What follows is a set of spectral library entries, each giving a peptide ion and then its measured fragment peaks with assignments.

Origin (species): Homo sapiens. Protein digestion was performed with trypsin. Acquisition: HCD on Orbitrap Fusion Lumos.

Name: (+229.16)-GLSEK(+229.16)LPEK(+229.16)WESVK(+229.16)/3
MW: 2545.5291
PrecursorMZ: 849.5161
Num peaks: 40
156.123 9
157.132 9
175.119 13
178.322 64
178.341 12
215.139 8
230.170 85 whole tag
315.260 10
343.253 20
367.235 8
376.275 16 y1
395.230 9
400.278 9 b2
457.344 14
478.267 7
487.310 8 b3
493.272 11
496.274 11
562.373 11 y3
588.379 16
616.352 8 b4
689.429 15
704.370 18
730.932 7 y8 2+
803.441 9
843.515 16 parent-H2O 3+
877.490 12 y5
966.088 7 y10 2+
973.617 11 b5
993.085 11 b11 2+
1056.551 8
1074.147 8 y12 2+
1074.554 100
1080.321 13
1086.679 13 b6
1095.127 7
1159.187 11
1187.709 12
1195.205 35
1196.210 86
Conf.: very high

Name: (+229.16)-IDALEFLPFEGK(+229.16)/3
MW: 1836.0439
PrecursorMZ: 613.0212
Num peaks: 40
120.080 48 imm F
136.075 23
178.318 12
178.337 14
206.093 5
215.138 11
217.132 24 internal PF-CO
230.169 19 whole tag
245.127 10 internal PF
284.123 12
348.130 6
374.172 5 internal PFE
376.275 13 y1
403.734 15 y5 2+
416.261 6
433.296 39 y2
458.280 12 b2
490.321 5
514.216 5
529.317 18 b3
531.287 7
544.331 6 y3-H2O
562.339 42 y3
619.364 23
630.356 13
642.401 23 b4
709.407 30 y4
718.432 10
719.434 15
731.404 18
743.449 8 a5
771.444 100 b5
806.460 64 y5
846.491 14
847.494 31
878.475 8
890.519 11 a6
918.512 53 b6
1010.558 6
1031.599 14 b7
Conf.: very high

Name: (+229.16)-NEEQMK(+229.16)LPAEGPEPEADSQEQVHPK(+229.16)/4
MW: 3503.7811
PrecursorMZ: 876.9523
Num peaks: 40
110.071 18 imm H
178.334 25
230.170 20 whole tag
266.125 12
293.270 7
344.212 17 b1
345.140 15 internal SQE
376.275 14 y1
382.191 10
413.166 9 internal EGPE
457.300 9
473.328 100 y2
515.318 9
581.270 8
609.828 25 b6 2+
610.393 11 y3
628.405 15
652.362 8
666.372 37 b7 2+
743.431 20
750.416 19 b9 2+
797.391 7
814.942 17 b10 2+
815.432 8
843.450 20 b11 2+
844.959 28
859.450 13
874.426 7
942.494 15
956.496 44 b13 2+
988.512 8
1069.539 16 b15 2+
1101.597 8
1162.568 17 b17 2+
1218.650 8 b6
1242.674 11
1243.670 13
1331.739 12 b7
1334.645 9 b20 2+
1335.172 7
Conf.: very high

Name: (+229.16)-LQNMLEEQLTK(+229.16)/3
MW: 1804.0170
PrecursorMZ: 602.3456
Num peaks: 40
110.071 7
120.080 10
136.075 7
178.325 15
230.170 32 whole tag
240.097 10 internal EQ-H2O
241.081 11 internal EE-H2O
243.133 8 internal LE
258.108 6 internal EQ
259.092 6 internal EE
343.255 7 b1
350.732 5 y4-H2O 2+
358.702 7
369.140 5
376.276 51 y1
401.122 7
433.296 5
463.308 9
471.314 12 b2
477.324 100 y2
572.383 6
585.356 71 b3
590.408 44 y3
688.401 14 a4
690.478 4
701.440 10 y4-NH3
716.396 74 b4
718.465 13 y4
742.437 7
801.482 6 a5
812.460 5 b5-NH3
829.482 50 b5
847.507 9 y5
878.410 5
930.529 5 a6
941.508 5
958.524 45 b6
976.545 7 y6
1087.563 18 b7
1215.623 9 b8
Conf.: very high